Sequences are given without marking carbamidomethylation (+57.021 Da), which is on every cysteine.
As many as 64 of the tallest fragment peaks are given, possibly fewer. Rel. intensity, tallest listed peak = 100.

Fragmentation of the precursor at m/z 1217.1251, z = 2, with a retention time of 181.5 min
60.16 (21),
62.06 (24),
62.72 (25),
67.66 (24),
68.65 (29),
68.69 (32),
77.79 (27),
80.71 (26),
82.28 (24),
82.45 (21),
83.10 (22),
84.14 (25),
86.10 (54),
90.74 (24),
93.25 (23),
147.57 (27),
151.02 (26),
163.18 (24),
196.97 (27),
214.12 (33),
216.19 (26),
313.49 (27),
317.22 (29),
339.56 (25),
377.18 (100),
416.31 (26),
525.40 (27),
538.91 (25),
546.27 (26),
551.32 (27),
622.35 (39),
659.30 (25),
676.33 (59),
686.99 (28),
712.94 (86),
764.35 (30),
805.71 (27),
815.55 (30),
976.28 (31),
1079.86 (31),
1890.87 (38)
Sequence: VNYLGEPTDFSFTQLVAAYLGK
Certainty: 90%
Calculated mass: 2432.2264 Da | Precursor mass error: +3.8 ppm | Share of listed intensity explained: 28% | Bond coverage: 6 of 21 | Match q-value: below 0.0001 | Order taken from the database: V1-N2, L4-E6, P7-V16, A18-Y19, L20-K22
Fragment assignments: 377.18 b3; 676.33 b6; 86.10 imm(L/I); 622.35 y6; 214.12 b2; 317.22 y3; 551.32 y5; 659.30 b6-NH3

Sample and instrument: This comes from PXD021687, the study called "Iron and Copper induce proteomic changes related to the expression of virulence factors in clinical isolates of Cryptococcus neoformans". Sample organism: Cryptococcus neoformans VNI. The digesting enzyme was trypsin. Instrument used: Q Exactive HF.